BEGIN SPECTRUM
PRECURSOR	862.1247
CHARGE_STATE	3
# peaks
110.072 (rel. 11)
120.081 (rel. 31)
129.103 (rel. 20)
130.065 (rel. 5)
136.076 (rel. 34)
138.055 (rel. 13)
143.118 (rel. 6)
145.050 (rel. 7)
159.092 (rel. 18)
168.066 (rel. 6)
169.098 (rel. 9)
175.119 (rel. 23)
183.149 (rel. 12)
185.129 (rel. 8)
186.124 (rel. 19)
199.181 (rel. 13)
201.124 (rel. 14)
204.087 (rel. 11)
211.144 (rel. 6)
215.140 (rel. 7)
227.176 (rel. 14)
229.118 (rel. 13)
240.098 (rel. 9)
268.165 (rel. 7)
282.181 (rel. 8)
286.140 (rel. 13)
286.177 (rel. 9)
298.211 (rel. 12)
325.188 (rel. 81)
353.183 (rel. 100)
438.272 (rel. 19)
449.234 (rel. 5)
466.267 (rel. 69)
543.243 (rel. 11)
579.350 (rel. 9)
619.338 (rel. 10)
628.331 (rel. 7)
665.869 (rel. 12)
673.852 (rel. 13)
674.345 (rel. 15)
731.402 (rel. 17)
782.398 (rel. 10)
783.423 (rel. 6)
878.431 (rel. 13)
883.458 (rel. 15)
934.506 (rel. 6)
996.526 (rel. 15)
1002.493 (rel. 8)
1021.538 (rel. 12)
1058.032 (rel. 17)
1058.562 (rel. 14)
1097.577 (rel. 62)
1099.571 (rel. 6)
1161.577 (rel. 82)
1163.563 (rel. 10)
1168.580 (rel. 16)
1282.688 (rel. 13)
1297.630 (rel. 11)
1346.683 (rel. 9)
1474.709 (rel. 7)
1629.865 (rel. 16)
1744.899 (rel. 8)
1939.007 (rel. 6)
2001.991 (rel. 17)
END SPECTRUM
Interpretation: LLHTVVVGGGPTGVEFSADLAEFLR
Posterior probability: 0.90
Molecular formula: C118H186N30O35
Mass error: -6.7 ppm
Intensity explained: 16%
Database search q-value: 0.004
Organism: Trypanosoma brucei
Observed mass: 2583.352 Da
Order taken from the database: H3-G8, G9-V14, A18-L24
Matched peaks:
* 110.072 = Imm-H
* 120.081 = Imm-F
* 175.119 = y1
* 199.181 = a2
* 227.176 = b2
* 731.402 = y6-17
* 883.458 = y17^2
* 934.506 = y8
* 1002.493 = y20-17^2
* 1021.538 = y9
* 1168.580 = y10
* 1297.630 = y11

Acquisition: Species sampled: Trypanosoma brucei. Sample conditions: material: cells; time: bloodstream form. The proteins underwent trypsin digestion. The experiment used Q Exactive as its mass spectrometer. These are deconvoluted peaks, so an ion of higher charge, the precursor included, can appear at its 1+ m/z.